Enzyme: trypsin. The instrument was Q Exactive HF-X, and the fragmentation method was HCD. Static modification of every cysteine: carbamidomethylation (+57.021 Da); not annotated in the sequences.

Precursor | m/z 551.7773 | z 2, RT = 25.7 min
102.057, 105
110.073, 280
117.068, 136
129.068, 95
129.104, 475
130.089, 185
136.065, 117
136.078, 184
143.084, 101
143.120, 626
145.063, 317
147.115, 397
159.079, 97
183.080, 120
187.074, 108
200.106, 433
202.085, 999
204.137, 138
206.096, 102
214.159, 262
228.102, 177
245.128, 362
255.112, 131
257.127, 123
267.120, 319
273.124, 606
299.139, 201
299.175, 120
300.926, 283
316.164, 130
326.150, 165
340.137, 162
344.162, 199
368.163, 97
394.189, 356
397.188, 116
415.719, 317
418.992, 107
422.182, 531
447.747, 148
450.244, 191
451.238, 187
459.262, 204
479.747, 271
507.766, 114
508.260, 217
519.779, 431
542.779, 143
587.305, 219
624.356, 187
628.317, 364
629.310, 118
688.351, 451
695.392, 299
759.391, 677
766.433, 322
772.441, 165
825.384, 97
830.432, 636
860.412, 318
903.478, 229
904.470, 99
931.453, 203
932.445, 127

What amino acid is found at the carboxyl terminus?
That is lysine (K).

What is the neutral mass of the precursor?
1101.540 Da, calculated as (m/z − 1.00728) × 2.

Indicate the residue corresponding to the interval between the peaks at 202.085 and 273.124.
The interval measures 71.039 and matches alanine (A), residue mass 71.037.

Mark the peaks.
147.115 is y1 +K; 450.244 is y4 +M[Oxidation]GV; 587.305 is y5 +H; 688.351 is y6 +T; 759.391 is y7 +A; 830.432 is y8 +A; 415.719 is y8^2+; 451.238 is y9^2+ +A; 479.747 is y10^2+ +G; 508.260 is y11^2+ +G; 145.063 is b2 +SG; 202.085 is b3 +G; 273.124 is b4 +A; 344.162 is b5 +A; 129.104 is y1-H2O; 130.089 is y1-NH3; 624.356 is y6-CH4SO; 695.392 is y7-CH4SO; 766.433 is y8-CH4SO; 447.747 is y10-CH4SO^2+; 255.112 is b4-H2O; 326.150 is b5-H2O; 397.188 is b6-H2O; 117.068 is a2; 245.128 is a4; 316.164 is a5; 519.779 is p-CH4SO^2+; 129.068 is int GA; 143.084 is int AA; 200.106 is int GAA; 257.127 is int GGAA; 110.073 is immonium H

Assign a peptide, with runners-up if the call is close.
SGGAAATHM[Oxidation]GVK
How sure: firm

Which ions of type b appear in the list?
b2, b3, b4 and b5.

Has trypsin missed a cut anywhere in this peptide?
Missed sites: 0.

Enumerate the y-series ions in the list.
y1, y4, y5, y6, y7, y8, y9, y10 and y11.

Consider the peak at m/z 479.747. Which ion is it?
Identity of m/z 479.747: y10^2+ - the last 10 residues (GAAATHMGVK), charge 2+.